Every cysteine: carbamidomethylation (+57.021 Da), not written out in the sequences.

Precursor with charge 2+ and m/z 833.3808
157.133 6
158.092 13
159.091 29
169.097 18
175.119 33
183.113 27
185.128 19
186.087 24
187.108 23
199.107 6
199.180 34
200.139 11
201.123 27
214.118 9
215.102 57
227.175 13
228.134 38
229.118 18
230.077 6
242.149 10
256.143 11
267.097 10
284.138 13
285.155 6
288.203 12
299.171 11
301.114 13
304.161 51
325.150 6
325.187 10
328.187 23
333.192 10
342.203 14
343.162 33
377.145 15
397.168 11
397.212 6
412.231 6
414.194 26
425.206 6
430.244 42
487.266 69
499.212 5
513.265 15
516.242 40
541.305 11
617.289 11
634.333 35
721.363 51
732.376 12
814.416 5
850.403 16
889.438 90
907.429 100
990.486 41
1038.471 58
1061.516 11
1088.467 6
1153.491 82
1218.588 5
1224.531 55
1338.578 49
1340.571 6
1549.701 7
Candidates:
#1 VDLNADMGESFGPWK - almost certain
Mods: none
Chemical formula: C74H108N18O24S
Error: -2.0 ppm
Matched intensity: 63%
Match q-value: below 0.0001
Neutral mass: 1664.747 Da
Labelled peaks:
158.092: internal-NA-28
159.091: imm W
186.087: internal-NA
187.108: a2
200.139: internal-LN-28
201.123: internal-DL-28
215.102: b2
228.134: internal-LN
229.118: internal-DL
256.143: internal-PW-28
284.138: internal-PW
299.171: internal-LNA
301.114: internal-NAD
328.187: b3
333.192: y2
343.162: internal-DLN
412.231: y3-18
414.194: internal-DLNA
425.206: b4-17
430.244: y3
487.266: y4
513.265: b5
634.333: y5
721.363: y6
850.403: y7
907.429: y8
1038.471: y9
1153.491: y10
1224.531: y11
1338.578: y12

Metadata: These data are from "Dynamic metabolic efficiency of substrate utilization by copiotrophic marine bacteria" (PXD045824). Organisms in this study: Alteromonas macleodii and Ruegeria pomeroyi DSS-3. Cleaved with trypsin. Instrument for these spectra: Orbitrap Fusion.